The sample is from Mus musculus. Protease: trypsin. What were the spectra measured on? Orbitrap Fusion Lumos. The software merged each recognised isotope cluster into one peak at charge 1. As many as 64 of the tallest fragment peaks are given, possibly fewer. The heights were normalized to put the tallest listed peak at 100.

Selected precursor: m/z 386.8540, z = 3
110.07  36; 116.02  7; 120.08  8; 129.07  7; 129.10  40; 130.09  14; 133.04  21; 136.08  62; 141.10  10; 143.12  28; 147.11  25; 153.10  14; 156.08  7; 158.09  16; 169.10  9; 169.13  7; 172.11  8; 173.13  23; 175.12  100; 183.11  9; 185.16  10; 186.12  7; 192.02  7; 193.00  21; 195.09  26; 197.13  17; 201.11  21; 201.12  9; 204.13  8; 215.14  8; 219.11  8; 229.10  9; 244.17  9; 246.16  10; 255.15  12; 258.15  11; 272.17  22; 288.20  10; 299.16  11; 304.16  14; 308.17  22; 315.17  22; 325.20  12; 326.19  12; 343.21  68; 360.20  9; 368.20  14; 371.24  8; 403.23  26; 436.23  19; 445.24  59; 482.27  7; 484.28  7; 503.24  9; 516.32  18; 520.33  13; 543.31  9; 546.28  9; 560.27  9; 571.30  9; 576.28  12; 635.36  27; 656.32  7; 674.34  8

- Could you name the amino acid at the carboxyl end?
  R, arginine.

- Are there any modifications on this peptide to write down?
  Yes, it carries carbamidomethylation on C7.

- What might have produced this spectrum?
  GHLQYGC[+57.0215]PAR
P(correct): 0.99

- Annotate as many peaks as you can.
  - 110.07: H immonium
- 133.04: C(cam) immonium
- 136.08: Y immonium
- 158.09: y1-NH3
- 172.11: y3++
- 175.12: y1
- 195.09: b2
- 246.16: y2
- 308.17: b3
- 325.20: y3-H2O
- 326.19: y3-NH3
- 343.21: y3
- 436.23: b4
- 503.24: y4
- 560.27: y5
- 656.32: b6

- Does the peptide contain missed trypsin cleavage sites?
  No missed sites.

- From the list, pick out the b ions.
  b2, b3, b4 and b6.